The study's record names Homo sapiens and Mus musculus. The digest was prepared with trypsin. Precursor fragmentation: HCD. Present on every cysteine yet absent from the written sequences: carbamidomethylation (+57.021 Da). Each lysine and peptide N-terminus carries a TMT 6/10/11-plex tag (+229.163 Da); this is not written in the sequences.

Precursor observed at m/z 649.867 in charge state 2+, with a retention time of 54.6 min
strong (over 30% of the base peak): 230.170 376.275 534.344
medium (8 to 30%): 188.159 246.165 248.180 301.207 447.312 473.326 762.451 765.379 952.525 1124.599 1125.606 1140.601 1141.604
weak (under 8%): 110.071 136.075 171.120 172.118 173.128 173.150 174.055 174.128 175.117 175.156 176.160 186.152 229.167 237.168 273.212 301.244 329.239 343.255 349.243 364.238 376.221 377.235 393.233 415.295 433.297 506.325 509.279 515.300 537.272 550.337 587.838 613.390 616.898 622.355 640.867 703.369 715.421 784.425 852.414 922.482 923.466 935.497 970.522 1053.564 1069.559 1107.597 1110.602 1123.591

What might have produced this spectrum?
{"FCLDSAK": "fairly high, 90%"}

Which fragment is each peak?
[(230.170, "intact tag"), (349.243, "a1+"), (376.275, "y1+"), (377.235, "b1+"), (447.312, "y2+"), (509.279, "a2+"), (534.344, "y3+"), (537.272, "b2+"), (622.355, "a3+"), (640.867, "parent-H2O++"), (762.451, "y5+"), (765.379, "b4+"), (852.414, "b5+"), (922.482, "y6+")]

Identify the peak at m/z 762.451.
m/z 762.451 corresponds to y5+, i.e. the last 5 residues (LDSAK), charge 1+.

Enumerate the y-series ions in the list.
y1, y2, y3, y5 and y6.